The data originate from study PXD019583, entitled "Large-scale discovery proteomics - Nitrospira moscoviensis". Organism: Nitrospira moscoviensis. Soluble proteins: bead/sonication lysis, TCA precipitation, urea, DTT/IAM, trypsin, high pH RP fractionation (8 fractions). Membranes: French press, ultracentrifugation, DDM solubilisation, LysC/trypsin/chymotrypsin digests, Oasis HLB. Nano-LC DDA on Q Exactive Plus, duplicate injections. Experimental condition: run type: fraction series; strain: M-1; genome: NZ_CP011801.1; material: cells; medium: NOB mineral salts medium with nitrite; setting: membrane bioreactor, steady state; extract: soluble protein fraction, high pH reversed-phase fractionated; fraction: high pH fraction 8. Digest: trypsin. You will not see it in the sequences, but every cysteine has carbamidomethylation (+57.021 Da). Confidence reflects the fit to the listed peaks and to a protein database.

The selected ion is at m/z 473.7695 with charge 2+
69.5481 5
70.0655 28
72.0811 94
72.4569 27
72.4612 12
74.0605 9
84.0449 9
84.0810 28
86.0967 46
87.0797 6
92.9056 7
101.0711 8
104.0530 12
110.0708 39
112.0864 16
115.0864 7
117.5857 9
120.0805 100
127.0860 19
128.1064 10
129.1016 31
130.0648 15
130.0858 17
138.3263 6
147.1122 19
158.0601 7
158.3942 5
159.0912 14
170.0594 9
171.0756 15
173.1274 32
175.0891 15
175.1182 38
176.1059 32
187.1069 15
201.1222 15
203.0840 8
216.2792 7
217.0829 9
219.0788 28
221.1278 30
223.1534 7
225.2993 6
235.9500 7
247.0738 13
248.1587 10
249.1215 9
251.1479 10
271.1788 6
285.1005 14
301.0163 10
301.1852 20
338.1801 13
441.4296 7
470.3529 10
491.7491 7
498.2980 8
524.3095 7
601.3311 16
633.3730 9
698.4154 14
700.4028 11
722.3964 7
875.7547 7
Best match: FTSLHLTK
How sure: 0.95
Formula: C44H71N11O12
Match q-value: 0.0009
Protein match: CTP synthase (pyrG, A0A0K2GFH0)
Residues: 78-85
Protein's organism: Nitrospira moscoviensis
Precursor neutral mass: 945.524 Da
Residues the ladder does not order: F1-T2, S3-L4, H5-L6
Fragment annotation: y1 at 147.1122; y2 at 248.1587; y4 at 498.2980; y6 at 698.4154; b2 at 249.1215; y1-H2O at 129.1016; y1-NH3 at 130.0858; a2 at 221.1278; internal SLH at 338.1801; immonium T at 74.0605; immonium K-NH3 at 84.0810; immonium L/I at 86.0967; immonium H at 110.0708; immonium F at 120.0805